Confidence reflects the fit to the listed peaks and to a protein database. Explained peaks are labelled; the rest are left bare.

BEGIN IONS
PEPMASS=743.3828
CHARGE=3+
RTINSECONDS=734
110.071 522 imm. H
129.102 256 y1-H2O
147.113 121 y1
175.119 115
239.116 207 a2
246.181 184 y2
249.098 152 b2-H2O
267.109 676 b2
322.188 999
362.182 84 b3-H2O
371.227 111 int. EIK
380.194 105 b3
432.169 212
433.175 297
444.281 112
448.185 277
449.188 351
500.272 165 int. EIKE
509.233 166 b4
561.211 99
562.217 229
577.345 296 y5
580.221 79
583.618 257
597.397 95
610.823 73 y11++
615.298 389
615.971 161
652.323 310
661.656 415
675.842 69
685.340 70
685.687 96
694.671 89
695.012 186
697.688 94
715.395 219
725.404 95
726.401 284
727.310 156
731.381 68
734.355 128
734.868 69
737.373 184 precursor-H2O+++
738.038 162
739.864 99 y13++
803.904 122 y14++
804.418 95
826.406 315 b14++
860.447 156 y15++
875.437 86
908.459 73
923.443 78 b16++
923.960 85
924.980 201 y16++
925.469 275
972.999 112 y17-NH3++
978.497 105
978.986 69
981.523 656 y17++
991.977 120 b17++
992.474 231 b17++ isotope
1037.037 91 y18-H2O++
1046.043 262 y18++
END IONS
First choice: HELEIKEEATERGEPPHVK - high, 99%
Formula: C96H154N28O33 | Precursor error: +1.5 ppm | Matched intensity: 45% | Cleavages seen: 11 of 18 | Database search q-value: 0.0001 | Source protein: Threonine--tRNA ligase (thrS, Q6M057) | Position in protein: 184-202 | Species: Methanococcus maripaludis | Neutral mass: 2227.127 Da | Residues whose order the peaks leave open: A9-E14

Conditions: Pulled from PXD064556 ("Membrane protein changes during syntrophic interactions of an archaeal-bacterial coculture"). The study covers Nitratidesulfovibrio vulgaris str. Hildenborough and Methanococcus maripaludis S2. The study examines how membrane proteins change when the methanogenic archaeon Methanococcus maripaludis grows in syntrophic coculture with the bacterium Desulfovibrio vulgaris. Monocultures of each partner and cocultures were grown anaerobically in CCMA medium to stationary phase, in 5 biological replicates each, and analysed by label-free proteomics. The sample: treatment: monoculture; material: whole cells; medium: CCMA medium, anaerobic, 37 °C; time: stationary phase. The digest was prepared with trypsin. MS2 spectra: HCD, acquired on Orbitrap Exploris 480.